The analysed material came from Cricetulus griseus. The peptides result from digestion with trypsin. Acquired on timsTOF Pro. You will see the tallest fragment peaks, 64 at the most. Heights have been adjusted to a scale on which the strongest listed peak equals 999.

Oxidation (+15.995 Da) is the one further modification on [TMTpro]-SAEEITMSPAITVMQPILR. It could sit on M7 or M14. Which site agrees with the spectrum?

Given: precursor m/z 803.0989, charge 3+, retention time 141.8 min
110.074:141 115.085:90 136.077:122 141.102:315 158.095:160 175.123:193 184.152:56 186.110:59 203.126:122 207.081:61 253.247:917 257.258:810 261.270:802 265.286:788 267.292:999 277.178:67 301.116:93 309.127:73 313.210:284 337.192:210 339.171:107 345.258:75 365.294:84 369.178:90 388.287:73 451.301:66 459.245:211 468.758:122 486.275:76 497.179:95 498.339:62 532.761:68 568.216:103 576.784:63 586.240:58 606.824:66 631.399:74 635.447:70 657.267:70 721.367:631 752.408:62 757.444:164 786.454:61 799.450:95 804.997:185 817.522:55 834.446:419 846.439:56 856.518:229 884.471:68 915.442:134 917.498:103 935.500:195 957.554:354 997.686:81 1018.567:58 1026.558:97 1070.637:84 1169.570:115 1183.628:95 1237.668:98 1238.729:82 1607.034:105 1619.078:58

Localized to M7: [TMTpro]-SAEEITM[Oxidation]SPAITVMQPILR. Checked against y6 at 757.444, y8 at 957.554 and b8 at 1169.570: M7 fits, no fit for M14.

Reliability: 99%
Peak labels: y1-NH3 (158.10); y4 (498.34); b4 (721.37); y6 (757.44); b5 (834.45); b6-H2O (917.50); b6 (935.50); y8 (957.55); y9 (1070.64); b8 (1169.57); y11 (1238.73)